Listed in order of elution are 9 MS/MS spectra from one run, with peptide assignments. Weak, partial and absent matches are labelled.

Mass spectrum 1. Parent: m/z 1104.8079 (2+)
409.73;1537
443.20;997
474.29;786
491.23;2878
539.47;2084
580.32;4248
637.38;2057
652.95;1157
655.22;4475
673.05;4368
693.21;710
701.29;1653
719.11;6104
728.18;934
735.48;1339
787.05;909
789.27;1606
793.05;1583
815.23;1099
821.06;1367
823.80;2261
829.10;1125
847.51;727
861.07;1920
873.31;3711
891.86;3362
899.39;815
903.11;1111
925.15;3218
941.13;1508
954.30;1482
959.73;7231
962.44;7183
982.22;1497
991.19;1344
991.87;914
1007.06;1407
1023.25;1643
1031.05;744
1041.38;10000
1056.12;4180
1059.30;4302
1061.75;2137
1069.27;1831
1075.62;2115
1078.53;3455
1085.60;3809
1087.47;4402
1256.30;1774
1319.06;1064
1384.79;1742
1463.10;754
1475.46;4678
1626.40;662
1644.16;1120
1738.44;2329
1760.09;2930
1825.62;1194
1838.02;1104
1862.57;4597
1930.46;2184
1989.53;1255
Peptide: unknown
Precursor neutral mass: 2207.601 Da

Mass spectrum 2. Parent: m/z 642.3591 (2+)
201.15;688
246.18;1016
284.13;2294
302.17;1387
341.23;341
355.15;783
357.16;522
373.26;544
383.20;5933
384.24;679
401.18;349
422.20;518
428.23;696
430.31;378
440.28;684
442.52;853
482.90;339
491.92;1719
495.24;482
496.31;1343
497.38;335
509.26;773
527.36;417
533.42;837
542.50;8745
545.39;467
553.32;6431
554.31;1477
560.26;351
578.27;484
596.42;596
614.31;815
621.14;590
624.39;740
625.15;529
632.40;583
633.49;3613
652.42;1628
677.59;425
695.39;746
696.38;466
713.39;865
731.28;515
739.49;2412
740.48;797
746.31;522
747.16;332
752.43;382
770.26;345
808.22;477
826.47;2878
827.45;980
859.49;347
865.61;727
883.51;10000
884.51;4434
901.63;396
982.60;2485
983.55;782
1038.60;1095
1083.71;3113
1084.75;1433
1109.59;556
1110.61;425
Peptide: unknown
Precursor neutral mass: 1282.704 Da

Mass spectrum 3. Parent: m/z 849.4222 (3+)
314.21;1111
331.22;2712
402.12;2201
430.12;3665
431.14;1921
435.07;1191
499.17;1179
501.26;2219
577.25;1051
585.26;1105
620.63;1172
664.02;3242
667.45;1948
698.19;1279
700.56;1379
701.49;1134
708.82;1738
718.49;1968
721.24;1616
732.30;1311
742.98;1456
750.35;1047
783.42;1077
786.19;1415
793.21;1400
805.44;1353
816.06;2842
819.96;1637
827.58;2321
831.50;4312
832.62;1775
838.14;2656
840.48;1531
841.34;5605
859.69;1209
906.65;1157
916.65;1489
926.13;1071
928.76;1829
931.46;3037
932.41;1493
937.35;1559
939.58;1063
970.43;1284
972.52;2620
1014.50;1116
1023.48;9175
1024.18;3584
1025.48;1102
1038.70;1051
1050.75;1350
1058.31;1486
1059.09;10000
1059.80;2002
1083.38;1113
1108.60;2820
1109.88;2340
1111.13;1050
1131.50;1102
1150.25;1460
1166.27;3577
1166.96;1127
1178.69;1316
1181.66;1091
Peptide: no peptide assigned
Precursor neutral mass: 2545.245 Da

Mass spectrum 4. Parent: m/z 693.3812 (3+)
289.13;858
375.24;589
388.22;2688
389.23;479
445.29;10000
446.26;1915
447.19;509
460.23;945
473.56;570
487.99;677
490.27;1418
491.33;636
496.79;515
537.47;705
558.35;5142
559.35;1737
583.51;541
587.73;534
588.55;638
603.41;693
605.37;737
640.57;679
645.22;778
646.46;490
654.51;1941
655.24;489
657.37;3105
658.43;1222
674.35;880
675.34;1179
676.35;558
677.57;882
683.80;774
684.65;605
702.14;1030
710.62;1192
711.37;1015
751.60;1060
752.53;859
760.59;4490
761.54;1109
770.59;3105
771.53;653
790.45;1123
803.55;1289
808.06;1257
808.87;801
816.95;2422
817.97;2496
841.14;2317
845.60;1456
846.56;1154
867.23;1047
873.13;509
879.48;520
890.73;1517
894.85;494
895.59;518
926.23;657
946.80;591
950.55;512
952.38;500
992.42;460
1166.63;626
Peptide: no reliable match
Precursor neutral mass: 2077.122 Da

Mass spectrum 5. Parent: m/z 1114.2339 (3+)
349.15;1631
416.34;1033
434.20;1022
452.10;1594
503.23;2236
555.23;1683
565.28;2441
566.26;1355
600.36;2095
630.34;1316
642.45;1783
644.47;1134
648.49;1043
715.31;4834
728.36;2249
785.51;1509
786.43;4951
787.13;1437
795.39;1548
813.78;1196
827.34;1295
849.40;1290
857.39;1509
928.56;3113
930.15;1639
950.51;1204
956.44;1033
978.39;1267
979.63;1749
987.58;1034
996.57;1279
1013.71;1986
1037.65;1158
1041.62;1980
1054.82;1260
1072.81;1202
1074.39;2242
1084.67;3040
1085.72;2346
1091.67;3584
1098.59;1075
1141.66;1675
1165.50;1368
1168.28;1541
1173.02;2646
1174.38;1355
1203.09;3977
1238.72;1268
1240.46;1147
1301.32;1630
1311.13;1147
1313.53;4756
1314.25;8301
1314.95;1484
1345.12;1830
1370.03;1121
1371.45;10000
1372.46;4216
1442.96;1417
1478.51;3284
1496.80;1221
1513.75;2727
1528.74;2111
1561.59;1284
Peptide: unknown
Precursor neutral mass: 3339.680 Da

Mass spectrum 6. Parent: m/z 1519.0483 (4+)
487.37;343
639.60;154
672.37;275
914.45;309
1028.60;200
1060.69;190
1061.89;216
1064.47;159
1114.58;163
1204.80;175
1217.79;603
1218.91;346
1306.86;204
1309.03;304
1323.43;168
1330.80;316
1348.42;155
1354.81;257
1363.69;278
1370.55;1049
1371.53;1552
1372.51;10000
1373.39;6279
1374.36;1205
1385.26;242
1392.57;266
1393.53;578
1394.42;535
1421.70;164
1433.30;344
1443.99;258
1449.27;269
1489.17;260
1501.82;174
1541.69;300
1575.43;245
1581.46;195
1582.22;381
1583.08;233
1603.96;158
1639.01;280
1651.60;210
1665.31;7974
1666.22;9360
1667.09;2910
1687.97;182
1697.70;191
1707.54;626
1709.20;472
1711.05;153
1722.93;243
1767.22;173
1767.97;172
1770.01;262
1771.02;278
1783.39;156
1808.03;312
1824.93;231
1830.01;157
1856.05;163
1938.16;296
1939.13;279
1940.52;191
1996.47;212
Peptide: unassigned
Precursor neutral mass: 6072.164 Da

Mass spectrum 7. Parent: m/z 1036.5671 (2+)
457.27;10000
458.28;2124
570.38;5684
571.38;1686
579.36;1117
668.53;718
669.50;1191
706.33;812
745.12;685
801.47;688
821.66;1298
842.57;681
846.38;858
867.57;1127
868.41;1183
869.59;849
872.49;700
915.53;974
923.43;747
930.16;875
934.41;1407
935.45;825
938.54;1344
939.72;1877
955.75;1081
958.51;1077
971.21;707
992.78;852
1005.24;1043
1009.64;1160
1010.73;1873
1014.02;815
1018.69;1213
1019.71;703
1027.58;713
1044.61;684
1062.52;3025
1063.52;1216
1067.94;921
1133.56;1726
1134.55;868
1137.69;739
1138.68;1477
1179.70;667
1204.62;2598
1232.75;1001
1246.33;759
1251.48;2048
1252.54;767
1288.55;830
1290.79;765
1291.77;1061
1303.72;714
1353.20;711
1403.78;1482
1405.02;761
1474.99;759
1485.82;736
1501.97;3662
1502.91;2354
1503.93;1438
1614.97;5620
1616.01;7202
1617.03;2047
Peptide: not identified
Precursor neutral mass: 2071.120 Da

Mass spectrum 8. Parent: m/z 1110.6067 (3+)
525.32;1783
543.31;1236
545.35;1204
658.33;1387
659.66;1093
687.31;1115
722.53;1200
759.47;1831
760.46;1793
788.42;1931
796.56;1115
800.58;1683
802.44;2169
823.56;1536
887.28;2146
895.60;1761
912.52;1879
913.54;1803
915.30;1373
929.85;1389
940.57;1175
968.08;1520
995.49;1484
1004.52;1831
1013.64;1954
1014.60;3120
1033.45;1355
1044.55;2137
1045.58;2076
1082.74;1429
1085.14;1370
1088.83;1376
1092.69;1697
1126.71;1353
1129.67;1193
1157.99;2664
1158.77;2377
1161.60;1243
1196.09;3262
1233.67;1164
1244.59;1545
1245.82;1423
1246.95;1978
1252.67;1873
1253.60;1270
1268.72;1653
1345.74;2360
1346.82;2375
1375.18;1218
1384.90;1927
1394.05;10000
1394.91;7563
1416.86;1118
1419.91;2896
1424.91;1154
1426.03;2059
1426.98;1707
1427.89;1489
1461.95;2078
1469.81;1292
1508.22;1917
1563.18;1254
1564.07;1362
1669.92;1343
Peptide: none found
Precursor neutral mass: 3328.798 Da

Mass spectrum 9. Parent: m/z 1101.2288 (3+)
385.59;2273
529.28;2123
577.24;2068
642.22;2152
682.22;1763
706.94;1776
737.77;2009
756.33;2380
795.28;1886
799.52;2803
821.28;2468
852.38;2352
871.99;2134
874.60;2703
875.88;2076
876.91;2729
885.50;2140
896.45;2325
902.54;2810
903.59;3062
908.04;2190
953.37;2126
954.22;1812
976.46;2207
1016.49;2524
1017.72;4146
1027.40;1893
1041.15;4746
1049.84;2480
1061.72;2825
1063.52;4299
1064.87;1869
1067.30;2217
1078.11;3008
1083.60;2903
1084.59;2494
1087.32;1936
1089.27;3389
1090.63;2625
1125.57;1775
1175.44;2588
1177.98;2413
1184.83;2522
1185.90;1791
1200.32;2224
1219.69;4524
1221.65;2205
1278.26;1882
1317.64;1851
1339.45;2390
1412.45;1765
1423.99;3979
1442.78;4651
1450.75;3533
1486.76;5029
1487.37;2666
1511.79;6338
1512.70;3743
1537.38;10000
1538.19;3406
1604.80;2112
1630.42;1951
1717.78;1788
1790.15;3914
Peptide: unknown
Precursor neutral mass: 3300.665 Da

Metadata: Organism of origin: Cutibacterium granulosum DSM 20700. Protease used: trypsin. Fragment spectra were generated by CID and measured on Orbitrap Fusion Lumos. Fragment m/z values are accurate only to about 0.5.